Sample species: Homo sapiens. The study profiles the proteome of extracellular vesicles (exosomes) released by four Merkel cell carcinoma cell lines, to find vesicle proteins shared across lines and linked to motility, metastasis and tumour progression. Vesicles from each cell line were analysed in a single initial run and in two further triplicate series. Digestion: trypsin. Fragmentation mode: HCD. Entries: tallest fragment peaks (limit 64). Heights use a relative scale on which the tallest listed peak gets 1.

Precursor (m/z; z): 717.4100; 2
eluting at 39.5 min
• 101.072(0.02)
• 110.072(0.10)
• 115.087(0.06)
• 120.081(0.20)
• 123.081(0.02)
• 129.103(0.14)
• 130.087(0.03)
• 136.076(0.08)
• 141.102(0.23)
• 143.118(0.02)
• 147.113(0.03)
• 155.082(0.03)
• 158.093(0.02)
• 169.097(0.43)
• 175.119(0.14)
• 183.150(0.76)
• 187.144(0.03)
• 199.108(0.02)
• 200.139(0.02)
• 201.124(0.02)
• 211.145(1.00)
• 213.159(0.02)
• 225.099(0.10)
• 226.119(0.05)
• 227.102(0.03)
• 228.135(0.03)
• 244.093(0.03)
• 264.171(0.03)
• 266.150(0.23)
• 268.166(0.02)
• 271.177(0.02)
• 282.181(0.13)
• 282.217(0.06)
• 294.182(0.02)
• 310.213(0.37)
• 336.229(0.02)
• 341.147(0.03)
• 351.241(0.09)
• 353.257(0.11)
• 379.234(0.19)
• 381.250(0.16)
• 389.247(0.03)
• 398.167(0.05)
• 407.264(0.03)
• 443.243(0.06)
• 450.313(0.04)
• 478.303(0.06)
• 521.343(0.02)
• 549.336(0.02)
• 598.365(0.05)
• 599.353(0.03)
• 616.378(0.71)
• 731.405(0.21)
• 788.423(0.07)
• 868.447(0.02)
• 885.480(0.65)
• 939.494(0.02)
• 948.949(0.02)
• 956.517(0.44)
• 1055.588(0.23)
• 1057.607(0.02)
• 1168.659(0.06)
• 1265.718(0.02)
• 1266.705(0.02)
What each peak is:
* 175.119 = y(1) +R
* 389.247 = y(3) +TL
* 616.378 = y(5) +QV
* 731.405 = y(6) +N(+0.98)
* 788.423 = y(7) +G
* 885.480 = y(8) +P
* 443.243 = y(8)(2+)
* 956.517 = y(9) +A
* 1055.588 = y(10) +V
* 1168.659 = y(11) +L
* 1265.718 = y(12) +P
* 169.097 = b(2) +PA
* 266.150 = b(3) +P
* 379.234 = b(4) +L
* 478.303 = b(5) +V
* 549.336 = b(6) +A
* 158.093 = y(1)-17
* 271.177 = y(2)-17
* 598.365 = y(5)-18
* 599.353 = y(5)-17
* 868.447 = y(8)-17
* 939.494 = y(9)-17
* 141.102 = a(2)
* 351.241 = a(4)
* 521.343 = a(6)
* 155.082 = internal-PG
* 183.150 = internal-PL-28
* 200.139 = internal-QV-28
* 201.124 = internal-VT
* 211.145 = internal-PL
* 213.159 = internal-LV
* 226.119 = internal-APG
* 228.135 = internal-QV
* 244.093 = internal-N(+0.98)Q
* 268.166 = internal-VAP
* 282.181 = internal-APL
* 310.213 = internal-PLV
* 341.147 = internal-APGN(+0.98)
* 381.250 = internal-APLV
* 398.167 = internal-PGN(+0.98)Q
* 101.072 = Imm-Q
Call: PAPLVAPGN(+0.98)QVTLR
ID confidence: firm, 99%
Alternative assignments: none found
Chemical formula: C64H108N18O19
Monoisotopic mass: 1432.8038 Da
Intensity explained: 85%
Cleavages seen: 10 of 13
Source protein: Procollagen C-endopeptidase enhancer 1 (PCOLCE, Q15113)
Location: 117-130
Taxon: Homo sapiens
Measured neutral mass: 1432.805 Da